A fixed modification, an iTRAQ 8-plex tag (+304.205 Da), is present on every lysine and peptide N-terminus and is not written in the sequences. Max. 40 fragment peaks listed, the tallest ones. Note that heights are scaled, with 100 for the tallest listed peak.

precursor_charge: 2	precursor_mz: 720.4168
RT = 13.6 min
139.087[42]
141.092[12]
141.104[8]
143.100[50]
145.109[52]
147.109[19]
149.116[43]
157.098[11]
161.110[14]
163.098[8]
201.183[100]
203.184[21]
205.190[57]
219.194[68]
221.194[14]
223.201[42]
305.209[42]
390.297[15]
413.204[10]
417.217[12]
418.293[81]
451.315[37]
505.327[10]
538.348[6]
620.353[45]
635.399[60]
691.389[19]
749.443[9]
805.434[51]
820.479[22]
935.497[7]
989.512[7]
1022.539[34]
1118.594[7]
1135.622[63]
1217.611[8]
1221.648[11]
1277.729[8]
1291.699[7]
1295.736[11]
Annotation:
m/z 451.315: y1+ +K
m/z 538.348: y2+ +S
m/z 635.399: y3+ +P
m/z 749.443: y4+ +N
m/z 820.479: y5+ +A
m/z 935.497: y6+ +D
m/z 1022.539: y7+ +S
m/z 418.293: b1+ +I
m/z 505.327: b2+ +S
m/z 620.353: b3+ +D
m/z 691.389: b4+ +A
m/z 805.434: b5+ +N
m/z 989.512: b7+ +PS
m/z 390.297: a1+
m/z 305.209: tag ion
Match: ISDANPSK 0.99
Modifications: only the fixed ones
Intensity explained: 39%
Bonds covered: 7 of 7
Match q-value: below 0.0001
Source protein: Fructose-bisphosphate aldolase (A0A3Q1EBL1)
Residues: 154-161
Taxon: Acanthochromis polyacanthus
Measured neutral mass: 1438.819 Da

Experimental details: The sample was taken from Acanthochromis polyacanthus. The sample: material: whole brain; time: juvenile, 5 weeks old; extract: protein, tryptic peptides, SCX fractionated; mixed channels: control and elevated CO2 (short-term, long-term, inter-generational) for sensitive and tolerant parental phenotypes. The protein sample was treated with trypsin for digestion. The instrument in this experiment was Q Exactive HF.